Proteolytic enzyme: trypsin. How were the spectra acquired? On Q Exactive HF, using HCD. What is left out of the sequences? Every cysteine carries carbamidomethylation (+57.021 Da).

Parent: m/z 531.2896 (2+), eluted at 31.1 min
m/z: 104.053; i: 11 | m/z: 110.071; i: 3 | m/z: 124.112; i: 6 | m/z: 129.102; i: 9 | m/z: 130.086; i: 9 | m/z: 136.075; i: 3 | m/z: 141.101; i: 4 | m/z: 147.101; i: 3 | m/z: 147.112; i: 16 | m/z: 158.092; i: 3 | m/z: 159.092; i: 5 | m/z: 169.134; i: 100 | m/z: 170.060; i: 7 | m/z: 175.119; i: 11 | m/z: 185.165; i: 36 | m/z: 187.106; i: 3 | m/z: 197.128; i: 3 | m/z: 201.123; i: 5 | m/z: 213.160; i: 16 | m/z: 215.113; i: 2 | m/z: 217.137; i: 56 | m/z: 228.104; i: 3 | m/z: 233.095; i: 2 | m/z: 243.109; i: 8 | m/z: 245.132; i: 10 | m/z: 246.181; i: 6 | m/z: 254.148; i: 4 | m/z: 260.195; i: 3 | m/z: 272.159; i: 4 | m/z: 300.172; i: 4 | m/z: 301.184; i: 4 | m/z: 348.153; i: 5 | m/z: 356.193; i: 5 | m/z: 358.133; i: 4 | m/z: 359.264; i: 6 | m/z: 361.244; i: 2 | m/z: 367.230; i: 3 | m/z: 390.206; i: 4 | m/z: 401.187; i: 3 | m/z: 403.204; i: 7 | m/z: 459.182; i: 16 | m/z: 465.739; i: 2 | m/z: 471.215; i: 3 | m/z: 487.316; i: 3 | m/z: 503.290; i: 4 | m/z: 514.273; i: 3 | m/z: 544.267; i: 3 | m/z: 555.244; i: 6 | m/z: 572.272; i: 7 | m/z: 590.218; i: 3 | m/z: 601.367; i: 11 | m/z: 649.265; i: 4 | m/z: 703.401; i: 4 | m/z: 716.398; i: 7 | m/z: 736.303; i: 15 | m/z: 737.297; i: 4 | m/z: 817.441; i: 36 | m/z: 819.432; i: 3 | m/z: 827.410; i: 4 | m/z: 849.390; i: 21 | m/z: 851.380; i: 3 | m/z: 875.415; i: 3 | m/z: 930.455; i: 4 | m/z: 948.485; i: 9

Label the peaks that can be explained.
104.053 (Imm-M), 129.102 (y1-18), 130.086 (y1-17), 147.112 (y1), 217.137 (a2), 245.132 (b2), 246.181 (y2), 301.184 (y5^2), 356.193 (int. NQI), 358.133 (int. DNQ), 359.264 (y3), 459.182 (int. TDNQ), 465.739 (y8-18^2), 487.316 (y4), 601.367 (y5), 716.398 (y6), 817.441 (y7), 930.455 (y8-18), 948.485 (y8)

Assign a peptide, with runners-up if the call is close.
LMTDNQIVK (confidence 99%)

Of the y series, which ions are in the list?
y1, y2, y3, y4, y5, y6, y7 and y8.

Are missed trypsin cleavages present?
None present.

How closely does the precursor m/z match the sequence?
Against the calculated m/z of 531.2866, the error is +5.6 ppm.

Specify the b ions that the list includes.
b2.